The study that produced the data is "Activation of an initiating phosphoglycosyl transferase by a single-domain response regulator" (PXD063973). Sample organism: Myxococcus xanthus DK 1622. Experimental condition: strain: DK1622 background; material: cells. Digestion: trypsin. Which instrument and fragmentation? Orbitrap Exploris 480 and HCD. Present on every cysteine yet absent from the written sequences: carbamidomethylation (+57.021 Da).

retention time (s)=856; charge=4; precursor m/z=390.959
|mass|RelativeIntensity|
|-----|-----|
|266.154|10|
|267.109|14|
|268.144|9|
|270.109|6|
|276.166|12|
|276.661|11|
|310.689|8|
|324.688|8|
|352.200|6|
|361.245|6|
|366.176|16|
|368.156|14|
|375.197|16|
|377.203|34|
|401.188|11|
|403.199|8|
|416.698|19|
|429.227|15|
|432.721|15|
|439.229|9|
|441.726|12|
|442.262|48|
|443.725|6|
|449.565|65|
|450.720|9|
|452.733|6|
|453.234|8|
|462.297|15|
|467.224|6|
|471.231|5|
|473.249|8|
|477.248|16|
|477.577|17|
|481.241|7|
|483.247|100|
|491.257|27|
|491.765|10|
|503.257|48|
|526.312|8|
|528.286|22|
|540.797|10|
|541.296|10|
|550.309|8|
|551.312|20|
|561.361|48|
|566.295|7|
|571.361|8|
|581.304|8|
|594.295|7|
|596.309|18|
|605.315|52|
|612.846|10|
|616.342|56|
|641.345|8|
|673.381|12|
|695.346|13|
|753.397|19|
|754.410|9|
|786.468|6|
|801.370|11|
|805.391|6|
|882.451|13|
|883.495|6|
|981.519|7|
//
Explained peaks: y3 = 375.197, y4 = 503.257, y5 = 616.342, y6 = 753.397, y6^2+ = 377.203, y7 = 882.451, y7^2+ = 441.726, y8 = 981.519, y8^2+ = 491.257, y9^2+ = 540.797, y10^2+ = 605.315, y11^3+ = 449.565, y12^3+ = 483.247, b3 = 352.200, b4 = 481.241, b8^2+ = 473.249, b11^3+ = 439.229, y7-H2O^2+ = 432.721, y10-H2O^2+ = 596.309, int(HE) = 267.109, int(HEV) = 366.176, int(THE) = 368.156, int(THEV) = 467.224, y9^2+ M+1 = 541.296
Rank 1: LTHEVVEHLQEAR
Posterior probability: 99%
Mods: none
Calculated mass: 1559.8056 Da
Bonds covered: 11 of 12
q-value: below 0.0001
Observed mass: 1559.807 Da
Residues the ladder does not order: A12-R13